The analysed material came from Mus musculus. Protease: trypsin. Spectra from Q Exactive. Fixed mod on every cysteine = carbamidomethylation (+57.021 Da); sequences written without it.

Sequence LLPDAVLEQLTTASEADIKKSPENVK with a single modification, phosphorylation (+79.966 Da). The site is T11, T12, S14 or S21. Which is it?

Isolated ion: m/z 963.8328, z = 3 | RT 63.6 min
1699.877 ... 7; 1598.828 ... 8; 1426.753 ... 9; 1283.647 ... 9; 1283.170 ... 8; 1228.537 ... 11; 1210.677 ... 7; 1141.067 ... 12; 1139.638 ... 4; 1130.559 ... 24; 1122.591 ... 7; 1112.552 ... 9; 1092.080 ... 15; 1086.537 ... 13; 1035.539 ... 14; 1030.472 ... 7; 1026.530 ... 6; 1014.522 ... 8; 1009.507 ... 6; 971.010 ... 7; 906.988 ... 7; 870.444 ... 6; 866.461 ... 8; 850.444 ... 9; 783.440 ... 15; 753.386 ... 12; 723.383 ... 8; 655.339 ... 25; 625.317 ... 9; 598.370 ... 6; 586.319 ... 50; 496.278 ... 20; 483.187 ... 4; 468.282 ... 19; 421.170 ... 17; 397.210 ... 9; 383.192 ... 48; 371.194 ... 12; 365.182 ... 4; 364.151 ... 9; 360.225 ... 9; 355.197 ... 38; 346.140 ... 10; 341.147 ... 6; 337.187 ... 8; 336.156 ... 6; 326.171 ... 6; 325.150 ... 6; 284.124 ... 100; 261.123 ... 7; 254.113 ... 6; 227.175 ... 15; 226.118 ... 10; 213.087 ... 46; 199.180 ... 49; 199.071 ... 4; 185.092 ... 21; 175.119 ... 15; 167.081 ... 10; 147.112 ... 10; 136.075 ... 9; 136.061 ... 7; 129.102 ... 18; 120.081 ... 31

Supporting ion data: y8 at 1009.507 and y9 at 1122.591. Fit: S21, not S14. y8 at 1009.507 and y9 at 1122.591 will fit S21 but will not fit T12. Agreement with y8 at 1009.507 and y9 at 1122.591 is found for S21 but not for T11. The site is S21, and the peptide is written LLPDAVLEQLTTASEADIKKS(+79.97)PENVK.

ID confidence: confident
Peak identities:
147.112,y1
360.225,y3
586.319,y5
1009.507,y8
1122.591,y9
1141.067,y20++
1283.647,y23++
227.175,b2
129.102,y1-H2O
655.339,y6-H3PO4
783.440,y7-H3PO4
1139.638,y10-H3PO4
1210.677,y11-H3PO4
1426.753,y13-H3PO4
1598.828,y15-H3PO4
1699.877,y16-H3PO4
850.444,y16-H3PO4++
906.988,y17-H3PO4++
971.010,y18-H3PO4++
1035.539,y19-H3PO4++
1092.080,y20-H3PO4++
1283.170,y24-H3PO4++
199.180,a2
284.124,int PDA
326.171,int LPD
341.147,int PEN
371.194,int LEQ
383.192,int PDAV
397.210,int LPDA
496.278,int PDAVL
625.317,int PDAVLE